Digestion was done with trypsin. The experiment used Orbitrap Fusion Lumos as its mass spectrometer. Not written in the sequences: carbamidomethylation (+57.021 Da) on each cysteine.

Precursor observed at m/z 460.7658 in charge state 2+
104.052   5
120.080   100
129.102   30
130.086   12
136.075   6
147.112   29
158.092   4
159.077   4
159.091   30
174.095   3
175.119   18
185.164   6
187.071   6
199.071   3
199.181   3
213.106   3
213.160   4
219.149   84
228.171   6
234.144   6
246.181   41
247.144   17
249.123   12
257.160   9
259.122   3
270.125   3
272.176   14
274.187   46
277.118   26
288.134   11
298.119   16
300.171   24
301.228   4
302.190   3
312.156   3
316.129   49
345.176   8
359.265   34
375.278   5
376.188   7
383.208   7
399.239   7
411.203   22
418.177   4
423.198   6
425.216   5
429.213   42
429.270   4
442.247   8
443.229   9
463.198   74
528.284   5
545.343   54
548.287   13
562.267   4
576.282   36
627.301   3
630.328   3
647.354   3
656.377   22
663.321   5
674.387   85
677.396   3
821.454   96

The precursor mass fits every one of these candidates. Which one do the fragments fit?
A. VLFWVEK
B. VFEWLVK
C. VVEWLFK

The answer is VFEWLVK, option B. For the b and y ions, the match counts are 3 for A, 9 for B and 2 for C.

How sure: confident
Peaks accounted for: 120.08 imm F; 129.10 y_1-H2O; 130.09 y_1-NH3; 147.11 y_1; 159.09 imm W; 185.16 int LV-CO; 213.16 int LV; 219.15 a_2; 228.17 y_2-H2O; 246.18 y_2; 247.14 b_2; 249.12 int FE-CO; 272.18 int WL-CO; 277.12 int FE; 288.13 int EW-CO; 298.12 int EW-H2O; 300.17 int WL; 316.13 int EW; 359.27 y_3; 376.19 b_3; 399.24 int WLV; 411.20 int EWL-H2O; 429.21 int EWL; 463.20 int FEW; 528.28 int EWLV; 545.34 y_4; 562.27 b_4; 576.28 int FEWL; 656.38 y_5-H2O; 674.39 y_5; 821.45 y_6